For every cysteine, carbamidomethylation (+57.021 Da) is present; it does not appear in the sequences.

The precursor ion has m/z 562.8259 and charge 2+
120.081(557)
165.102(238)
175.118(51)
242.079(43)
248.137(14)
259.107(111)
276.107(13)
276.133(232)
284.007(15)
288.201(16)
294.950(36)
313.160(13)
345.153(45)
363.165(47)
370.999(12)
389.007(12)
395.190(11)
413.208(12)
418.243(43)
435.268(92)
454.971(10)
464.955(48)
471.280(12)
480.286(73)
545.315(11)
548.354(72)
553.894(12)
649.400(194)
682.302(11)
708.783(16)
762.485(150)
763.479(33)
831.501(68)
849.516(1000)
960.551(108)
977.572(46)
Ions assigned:
| m/z | ion |
|---|---|
| 120.081 | immonium F |
| 175.118 | y1 |
| 248.137 | a2 |
| 259.107 | b2-NH3 |
| 276.133 | b2 |
| 288.201 | y2 |
| 345.153 | b3-H2O |
| 363.165 | b3 |
| 418.243 | y3-NH3 |
| 435.268 | y3 |
| 480.286 | y8-H2O 2+ |
| 548.354 | y4 |
| 649.400 | y5 |
| 762.485 | y6 |
| 831.501 | y7-H2O |
| 849.516 | y7 |
| 960.551 | y8-NH3 |
| 977.572 | y8 |
Best candidate: FQSLTIFLR
Reliability: 99%
PTMs: none
Elemental formula: C54H85N13O13
Calculated mass: 1123.6390 Da
Error: -1.5 ppm
Intensity explained: 84%
Cleavages seen: 8 of 8
From protein: Minichromosome maintenance domain-containing protein 2 (MCMDC2, Q4G0Z9)
Position in protein: 228-236
Taxon: Homo sapiens
Measured neutral mass: 1123.637 Da
Residues whose order the peaks leave open: none

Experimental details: Sample species: Homo sapiens. Protease: trypsin. Fragmentation used: HCD.